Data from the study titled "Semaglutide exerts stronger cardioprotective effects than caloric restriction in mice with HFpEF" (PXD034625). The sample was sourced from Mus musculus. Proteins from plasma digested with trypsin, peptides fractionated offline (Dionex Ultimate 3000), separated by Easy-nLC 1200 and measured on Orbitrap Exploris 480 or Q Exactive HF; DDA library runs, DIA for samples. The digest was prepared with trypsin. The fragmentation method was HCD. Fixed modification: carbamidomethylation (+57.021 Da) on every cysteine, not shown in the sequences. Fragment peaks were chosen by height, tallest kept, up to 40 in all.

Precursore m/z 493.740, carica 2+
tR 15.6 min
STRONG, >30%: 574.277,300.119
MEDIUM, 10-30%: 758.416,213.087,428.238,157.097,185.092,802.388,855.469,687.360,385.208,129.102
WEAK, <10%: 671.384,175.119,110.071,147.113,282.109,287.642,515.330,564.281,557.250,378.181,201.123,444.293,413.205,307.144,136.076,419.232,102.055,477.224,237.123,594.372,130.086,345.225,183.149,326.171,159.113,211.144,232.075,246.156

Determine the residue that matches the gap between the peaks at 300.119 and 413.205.
The peaks are 113.086 apart, matching leucine or isoleucine (L/I) with residue mass 113.084.

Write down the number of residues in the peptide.
9 residues in total.

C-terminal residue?
Arginine (R)

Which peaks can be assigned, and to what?
574.277 → y5+
300.119 → b3+
213.087 → internal PD
157.097 → a2+
185.092 → b2+
802.388 → y7+
687.360 → y6+
385.208 → a4+
175.119 → y1+
282.109 → b3-H2O+
287.642 → y5++
557.250 → y5-NH3+
413.205 → b4+
477.224 → y4+
183.149 → internal IP-CO
326.171 → internal PDI
211.144 → internal IP
232.075 → internal AC
246.156 → y2+

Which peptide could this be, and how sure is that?
SPDIPACAR
Est. probability: 0.99

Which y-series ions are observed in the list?
y1, y2, y4, y5, y6 and y7.

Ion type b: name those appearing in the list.
b2, b3 and b4.

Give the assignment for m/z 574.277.
The ion y5+ gives the peak at m/z 574.277; it corresponds to the last 5 residues (PACAR), charge 1+.